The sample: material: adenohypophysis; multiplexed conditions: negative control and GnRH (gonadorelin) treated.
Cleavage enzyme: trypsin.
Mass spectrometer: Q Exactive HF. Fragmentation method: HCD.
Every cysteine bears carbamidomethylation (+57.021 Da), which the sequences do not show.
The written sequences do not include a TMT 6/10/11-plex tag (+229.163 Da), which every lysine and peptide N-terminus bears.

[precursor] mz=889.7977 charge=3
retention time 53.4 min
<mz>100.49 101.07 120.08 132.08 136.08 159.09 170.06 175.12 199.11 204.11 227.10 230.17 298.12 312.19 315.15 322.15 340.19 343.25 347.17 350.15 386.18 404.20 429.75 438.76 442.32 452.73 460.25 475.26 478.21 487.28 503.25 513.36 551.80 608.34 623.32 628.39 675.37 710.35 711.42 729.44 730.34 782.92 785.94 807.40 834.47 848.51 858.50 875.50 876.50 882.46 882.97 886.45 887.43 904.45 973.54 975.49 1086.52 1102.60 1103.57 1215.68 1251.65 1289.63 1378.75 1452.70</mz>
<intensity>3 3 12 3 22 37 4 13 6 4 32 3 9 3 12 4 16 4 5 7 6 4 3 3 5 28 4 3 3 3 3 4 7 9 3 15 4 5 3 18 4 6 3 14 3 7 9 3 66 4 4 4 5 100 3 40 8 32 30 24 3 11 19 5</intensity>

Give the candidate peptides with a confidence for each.
LVADTFPELYWQAPPSYLGDR
Match probability: 99%

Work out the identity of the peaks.
y8	904.45
b6	876.50
y9	975.49
Imm-W	159.09
int(PE)	227.10
b8	1102.60
y8(2+)	452.73
b9	1215.68
Imm-Y	136.08
b10	1378.75
b5	729.44
int(PEL)	340.19
b4	628.39
y7	807.40
y1	175.12
Imm-F	120.08
int(WQ)	315.15
y11	1289.63
b6-H2O	858.50
y10-NH3	1086.52
int(YW)	350.15
a6	848.51
int(PE-CO)	199.11
int(WQA)	386.18
b2	442.32
y8-NH3	887.43
y12	1452.70
y6	710.35
y3	347.17
y7(2+)	404.20
y8-H2O	886.45
int(YW-CO)	322.15
y4	460.25
b1	343.25
b3	513.36
cleaved tag	230.17
b5-H2O	711.42
int(YWQ)	478.21
int(PELY)	503.25
Imm-Q	101.07
y5	623.32